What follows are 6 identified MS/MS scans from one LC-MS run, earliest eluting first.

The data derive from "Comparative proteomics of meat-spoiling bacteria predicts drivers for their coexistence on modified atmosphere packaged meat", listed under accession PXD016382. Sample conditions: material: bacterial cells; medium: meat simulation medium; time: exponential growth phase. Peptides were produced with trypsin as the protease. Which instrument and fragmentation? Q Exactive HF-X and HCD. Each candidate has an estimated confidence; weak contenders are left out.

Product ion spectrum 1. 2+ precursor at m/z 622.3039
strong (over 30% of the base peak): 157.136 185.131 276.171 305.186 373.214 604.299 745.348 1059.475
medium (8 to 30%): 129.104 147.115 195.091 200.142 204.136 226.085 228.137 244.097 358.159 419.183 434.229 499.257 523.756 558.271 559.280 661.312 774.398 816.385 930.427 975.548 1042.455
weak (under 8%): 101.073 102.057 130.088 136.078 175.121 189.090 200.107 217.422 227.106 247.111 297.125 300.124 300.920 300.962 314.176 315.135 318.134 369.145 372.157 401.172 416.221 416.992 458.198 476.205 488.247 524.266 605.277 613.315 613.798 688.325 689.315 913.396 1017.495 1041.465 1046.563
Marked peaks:
102.057 imm E
129.104 y1-H2O
130.088 y1-NH3
147.115 y1
157.136 a2
185.131 b2
226.085 int. EN-H2O
227.106 int. PE
244.097 int. EN
297.125 int. ENA-H2O
314.176 b3
315.135 int. ENA
372.157 int. ENAG
373.214 y3
488.247 y4
499.257 b5
559.280 y5
688.325 y6
745.348 y7
816.385 y8
913.396 y9-NH3
930.427 y9
1041.465 y10-H2O
1042.455 y10-NH3
1059.475 y10
Top candidate: AIENAGEADPEK
Assignment confidence: 0.99
Precursor error: +16.4 ppm; Share of listed intensity explained: 56%; Bonds covered: 9 of 11; Order not fixed by the main ion series: A1-I2, P10-E11

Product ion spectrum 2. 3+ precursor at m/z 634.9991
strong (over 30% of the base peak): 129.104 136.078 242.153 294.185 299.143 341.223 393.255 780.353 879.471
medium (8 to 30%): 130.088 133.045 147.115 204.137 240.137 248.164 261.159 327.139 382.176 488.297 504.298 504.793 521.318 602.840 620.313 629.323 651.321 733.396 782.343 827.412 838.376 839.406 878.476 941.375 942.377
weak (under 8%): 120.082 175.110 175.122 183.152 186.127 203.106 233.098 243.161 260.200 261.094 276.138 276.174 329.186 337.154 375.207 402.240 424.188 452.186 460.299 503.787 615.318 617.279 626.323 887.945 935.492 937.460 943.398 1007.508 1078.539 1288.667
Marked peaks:
120.082 imm F
129.104 y1-H2O
130.088 y1-NH3
147.115 y1
186.127 b2
204.137 y2
615.318 b6
629.323 precursor-NH3+++
651.321 y6
878.476 b9-H2O
879.471 b9-NH3
887.945 y17++
1078.539 y10
1288.667 y12
Top candidate: KGEDGKPLAQVEFGNEGK
Assignment confidence: 0.90
Precursor error: +14.3 ppm; Share of listed intensity explained: 28%; Bonds covered: 7 of 17; Order not fixed by the main ion series: E3-K6, P7-L8, A9-E12, F13-E16

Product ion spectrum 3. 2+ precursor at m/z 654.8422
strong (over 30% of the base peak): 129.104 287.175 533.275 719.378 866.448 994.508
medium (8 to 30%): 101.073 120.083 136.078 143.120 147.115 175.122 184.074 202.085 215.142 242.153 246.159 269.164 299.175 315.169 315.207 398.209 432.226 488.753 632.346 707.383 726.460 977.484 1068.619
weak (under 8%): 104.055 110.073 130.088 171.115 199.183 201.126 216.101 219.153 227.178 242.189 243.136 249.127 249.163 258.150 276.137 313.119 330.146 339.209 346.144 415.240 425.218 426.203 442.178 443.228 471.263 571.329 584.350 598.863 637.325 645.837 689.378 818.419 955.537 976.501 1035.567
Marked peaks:
101.073 imm Q
120.083 imm F
143.120 int. GI-CO
171.115 int. GI
175.122 y1
184.074 b3-H2O
201.126 int. VT
202.085 b3
242.153 int. IQ
246.159 y2
258.150 int. SGI
276.137 int. QF
287.175 a4
299.175 int. GIQ
315.169 b4
425.218 b5-H2O
426.203 b5-NH3
432.226 y4
443.228 b5
488.753 y9-H2O++
533.275 y5
632.346 y6
645.837 precursor-H2O++
719.378 y7
866.448 y8
976.501 y9-H2O
977.484 y9-NH3
994.508 y9
Top candidate: GSGIQFSVTGEAR
Assignment confidence: 0.99
Precursor error: +17.5 ppm; Share of listed intensity explained: 66%; Bonds covered: 9 of 12; Order not fixed by the main ion series: G1-G3, G10-E11
Likely also present: LKNDIPQLLQK/2 at m/z 655.40, with y1 147.115, b2 242.189, b4 471.263, b5 584.350, y6 726.460, y9 1068.619

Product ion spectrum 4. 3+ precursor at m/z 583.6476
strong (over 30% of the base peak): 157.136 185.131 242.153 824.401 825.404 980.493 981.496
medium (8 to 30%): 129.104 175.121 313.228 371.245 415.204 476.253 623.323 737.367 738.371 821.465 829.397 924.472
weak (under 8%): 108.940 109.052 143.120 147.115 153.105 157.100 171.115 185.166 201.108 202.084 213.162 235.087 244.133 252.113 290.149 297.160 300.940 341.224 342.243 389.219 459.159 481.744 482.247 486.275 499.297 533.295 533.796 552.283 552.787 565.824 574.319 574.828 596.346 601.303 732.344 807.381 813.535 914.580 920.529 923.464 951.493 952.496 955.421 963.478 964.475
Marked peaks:
175.121 y1
297.160 b3-H2O
371.245 y3
415.204 y7++
486.275 y4
499.297 b5
596.346 b6
601.303 y5
623.323 b13-H2O++
732.344 y6
738.371 b15++
821.465 b9
829.397 y7
920.529 b10
Top candidate: KADLAPPAGVPMDDPVR
Assignment confidence: 0.90
Precursor error: +16.1 ppm; Share of listed intensity explained: 14%; Bonds covered: 10 of 16; Order not fixed by the main ion series: K1-A5, P7-G9

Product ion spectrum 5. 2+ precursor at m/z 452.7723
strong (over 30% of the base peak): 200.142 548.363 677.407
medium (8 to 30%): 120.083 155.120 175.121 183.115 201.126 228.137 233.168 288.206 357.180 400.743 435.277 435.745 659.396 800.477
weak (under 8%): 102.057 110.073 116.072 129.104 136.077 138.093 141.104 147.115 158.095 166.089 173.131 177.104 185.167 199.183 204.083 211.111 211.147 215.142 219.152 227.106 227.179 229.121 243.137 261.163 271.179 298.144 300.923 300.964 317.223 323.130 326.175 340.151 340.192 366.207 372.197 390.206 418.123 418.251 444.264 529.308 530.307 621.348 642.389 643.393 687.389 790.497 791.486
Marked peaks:
102.057 imm E
120.083 imm F
158.095 y1-NH3
175.121 y1
200.142 a2
211.111 b2-NH3
215.142 int. LE-CO
228.137 b2
233.168 int. LF-CO
243.137 int. LE
261.163 int. LF
271.179 y2-NH3
288.206 y2
340.151 b3-NH3
357.180 b3
372.197 int. ELF-H2O
390.206 int. ELF
418.251 y3-NH3
435.277 y3
548.363 y4
659.396 y5-H2O
677.407 y5
790.497 y6
Top candidate: NLELFLR
Assignment confidence: 0.90
Competing matches: NIELFIR (0.10)
I/L variants: identical fragment masses.
Precursor error: +13.5 ppm; Share of listed intensity explained: 72%; Bonds covered: 6 of 6; Order not fixed by the main ion series: none

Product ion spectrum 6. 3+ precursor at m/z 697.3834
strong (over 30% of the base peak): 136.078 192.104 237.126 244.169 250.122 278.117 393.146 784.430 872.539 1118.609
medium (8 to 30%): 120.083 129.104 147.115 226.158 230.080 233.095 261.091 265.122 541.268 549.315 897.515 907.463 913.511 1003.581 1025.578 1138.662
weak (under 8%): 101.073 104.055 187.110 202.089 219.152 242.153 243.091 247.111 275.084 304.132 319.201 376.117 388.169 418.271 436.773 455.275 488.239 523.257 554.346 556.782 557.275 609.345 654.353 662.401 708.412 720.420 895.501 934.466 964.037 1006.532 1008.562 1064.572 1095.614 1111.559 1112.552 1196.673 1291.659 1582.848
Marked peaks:
101.073 imm Q
129.104 y1-H2O
136.078 imm Y
147.115 y1
226.158 y2-H2O
237.126 a2
244.169 y2
247.111 b2-H2O
265.122 b2
304.132 b3-H2O
541.268 int. PAEKD
609.345 y17+++
720.420 y13++
784.430 y7
897.515 y8
913.511 y17++
934.466 b9-H2O
964.037 y18++
1025.578 y9
1138.662 y10
Top candidate: YTGTDLTSILQLPAEKDPK
Assignment confidence: 0.99
Precursor error: +16.3 ppm; Share of listed intensity explained: 46%; Bonds covered: 9 of 18; Order not fixed by the main ion series: G3-L6, T7-I9, P13-D17
Likely also present: NYDMPIIMVTAK/2 at m/z 698.36, with b2 278.117, y3 319.201, b3 393.146, y4 418.271, y5 549.315, y6 662.401, y8 872.539, y9 1003.581, y10 1118.609